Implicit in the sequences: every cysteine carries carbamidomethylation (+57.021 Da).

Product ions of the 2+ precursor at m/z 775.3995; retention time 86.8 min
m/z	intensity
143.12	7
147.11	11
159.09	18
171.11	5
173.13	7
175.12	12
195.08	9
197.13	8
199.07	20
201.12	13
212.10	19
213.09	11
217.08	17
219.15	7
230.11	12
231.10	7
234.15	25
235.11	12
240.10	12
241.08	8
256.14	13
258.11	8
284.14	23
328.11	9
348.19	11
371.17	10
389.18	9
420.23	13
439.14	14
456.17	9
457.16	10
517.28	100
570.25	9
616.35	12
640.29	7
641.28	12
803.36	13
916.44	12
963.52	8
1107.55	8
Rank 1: QESEIAYLVPWSK
How sure: secure
PTMs: none
Elemental formula: C72H108N16O22
Matched intensity: 75%
Cleavages seen: 6 of 12
Protein: Nipsnap homolog 3A (NIPSNAP3B, A0A9L0RCA9)
Location: 124-136
Organism: Equus caballus
Neutral mass: 1548.784 Da
Peaks accounted for:
mz,ion
147.11,y1+ +K
234.15,y2+ +S
420.23,y3+ +W
517.28,y4+ +P
616.35,y5+ +V
258.11,b2+ +QE
240.10,b2-H2O+
241.08,b2-NH3+
328.11,b3-NH3+
456.17,b4-H2O+
457.16,b4-NH3+
570.25,b5-NH3+
640.29,b6-H2O+
641.28,b6-NH3+
803.36,b7-H2O+
916.44,b8-H2O+
230.11,a2+
197.13,internal VP
199.07,internal ES-H2O
217.08,internal ES
235.11,internal AY
256.14,internal PW-CO
284.14,internal PW
348.19,internal IAY
371.17,internal PWS
159.09,W immonium

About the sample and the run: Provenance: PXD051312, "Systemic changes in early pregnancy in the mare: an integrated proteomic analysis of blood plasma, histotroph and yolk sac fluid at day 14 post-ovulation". Sampled organism(s): Equus caballus. Protease: trypsin. Fragmentation type: HCD.